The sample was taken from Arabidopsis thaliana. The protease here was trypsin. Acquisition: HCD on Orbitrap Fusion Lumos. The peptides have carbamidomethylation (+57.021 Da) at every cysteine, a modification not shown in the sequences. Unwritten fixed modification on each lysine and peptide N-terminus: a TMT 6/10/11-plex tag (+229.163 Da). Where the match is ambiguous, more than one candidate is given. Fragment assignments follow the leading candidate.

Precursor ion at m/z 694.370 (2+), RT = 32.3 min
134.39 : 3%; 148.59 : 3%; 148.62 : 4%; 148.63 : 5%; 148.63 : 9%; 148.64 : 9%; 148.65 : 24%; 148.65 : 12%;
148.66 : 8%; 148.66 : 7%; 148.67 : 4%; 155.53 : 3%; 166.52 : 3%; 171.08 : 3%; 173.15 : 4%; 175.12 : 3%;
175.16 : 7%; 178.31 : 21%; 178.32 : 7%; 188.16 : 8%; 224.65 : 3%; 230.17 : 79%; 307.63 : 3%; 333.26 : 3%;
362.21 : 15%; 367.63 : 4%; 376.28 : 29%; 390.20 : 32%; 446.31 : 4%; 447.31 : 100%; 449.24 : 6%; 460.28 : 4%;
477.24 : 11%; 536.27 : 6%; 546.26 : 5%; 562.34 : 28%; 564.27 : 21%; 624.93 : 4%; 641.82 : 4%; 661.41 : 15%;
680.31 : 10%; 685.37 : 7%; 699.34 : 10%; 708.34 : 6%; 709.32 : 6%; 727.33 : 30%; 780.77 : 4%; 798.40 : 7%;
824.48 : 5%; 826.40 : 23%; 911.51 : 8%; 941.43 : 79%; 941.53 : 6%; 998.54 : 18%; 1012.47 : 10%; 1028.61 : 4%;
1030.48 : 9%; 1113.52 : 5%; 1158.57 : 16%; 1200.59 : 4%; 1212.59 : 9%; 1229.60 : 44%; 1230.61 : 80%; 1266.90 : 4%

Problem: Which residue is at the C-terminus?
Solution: Lysine (K).

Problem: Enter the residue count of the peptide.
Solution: A total of 8 residues.

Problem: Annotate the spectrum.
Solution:
* 376.28 = y1+
* 447.31 = y2+
* 562.34 = y3+
* 661.41 = y4+
* 824.48 = y5+
* 911.51 = y6+
* 998.54 = y7+
* 390.20 = b1+
* 477.24 = b2+
* 564.27 = b3+
* 727.33 = b4+
* 826.40 = b5+
* 941.43 = b6+
* 1012.47 = b7+
* 546.26 = b3-H2O+
* 709.32 = b4-H2O+
* 362.21 = a1+
* 449.24 = a2+
* 536.27 = a3+
* 699.34 = a4+
* 798.40 = a5+
* 685.37 = parent-H2O++
* 230.17 = whole tag

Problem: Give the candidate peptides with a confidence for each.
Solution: CSSYVN(deam)AK 99%